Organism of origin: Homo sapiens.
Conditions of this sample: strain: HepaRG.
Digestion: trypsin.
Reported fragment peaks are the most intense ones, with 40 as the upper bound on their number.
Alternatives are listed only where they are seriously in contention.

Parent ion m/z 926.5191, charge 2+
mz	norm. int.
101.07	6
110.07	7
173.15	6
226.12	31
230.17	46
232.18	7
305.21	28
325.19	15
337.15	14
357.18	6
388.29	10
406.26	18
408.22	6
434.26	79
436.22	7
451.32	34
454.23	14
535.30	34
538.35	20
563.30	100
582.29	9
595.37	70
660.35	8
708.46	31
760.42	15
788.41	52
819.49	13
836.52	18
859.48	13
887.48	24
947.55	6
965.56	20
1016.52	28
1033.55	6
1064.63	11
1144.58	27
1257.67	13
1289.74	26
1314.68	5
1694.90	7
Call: (+304.21)-EEPQVEQLGSK(+304.21) (prob. 0.99)
PTMs: a TMTpro tag on the N-terminus and a TMTpro tag on K11; Elemental formula: C68[13C]14H136N16[15N]4O27; Calculated mass: 1851.0235 Da; Precursor mass error: +0.1 ppm; Matched intensity: 87%; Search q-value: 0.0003
Peak identities: 563.30 b2 | 434.26 b1 | 595.37 y3 | 788.41 b4 | 451.32 y1 | 535.30 a2 | 226.12 int. PQ | 708.46 y4 | 305.21 tag ion | 1016.52 b6 | 1144.58 b7 | 1289.74 y9 | 887.48 b5 | 538.35 y2 | 965.56 y6 | 406.26 a1 | 836.52 y5 | 325.19 int. PQV | 760.42 a4 | 454.23 int. EPQV | 1257.67 b8 | 819.49 y5-NH3 | 859.48 a5 | 1064.63 y7 | 582.29 int. PQVEQ | 660.35 b3 | 947.55 y6-H2O | 101.07 immonium Q | 357.18 int. QVE | 1314.68 b9